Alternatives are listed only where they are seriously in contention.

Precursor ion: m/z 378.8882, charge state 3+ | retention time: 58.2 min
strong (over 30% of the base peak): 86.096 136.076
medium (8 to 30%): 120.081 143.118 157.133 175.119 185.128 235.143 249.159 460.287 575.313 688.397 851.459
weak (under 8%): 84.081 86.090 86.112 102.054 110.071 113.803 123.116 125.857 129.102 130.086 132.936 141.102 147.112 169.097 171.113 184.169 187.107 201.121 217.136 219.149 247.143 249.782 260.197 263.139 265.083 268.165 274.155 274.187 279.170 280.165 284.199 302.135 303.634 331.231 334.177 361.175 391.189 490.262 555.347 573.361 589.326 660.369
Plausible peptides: {"LAVYIDK[Carboxymethyl]VR": "75%"}
Assignments: 175.119 = y1 +R, 274.187 = y2 +V, 460.287 = y3 +K[Carboxymethyl], 575.313 = y4 +D, 688.397 = y5 +I, 851.459 = y6 +Y, 185.128 = b2 +LA, 284.199 = b3 +V, 157.133 = a2, 143.118 = AV-CO internal, 171.113 = AV internal, 235.143 = VY-CO internal, 263.139 = VY internal, 302.135 = DK[Carboxymethyl] internal, 334.177 = AVY internal, 86.096 = imm. L/I, 136.076 = imm. Y

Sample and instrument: The study covers Caenorhabditis elegans and Homo sapiens. Digest: trypsin. Fragmentation by HCD; spectra measured on Q Exactive HF.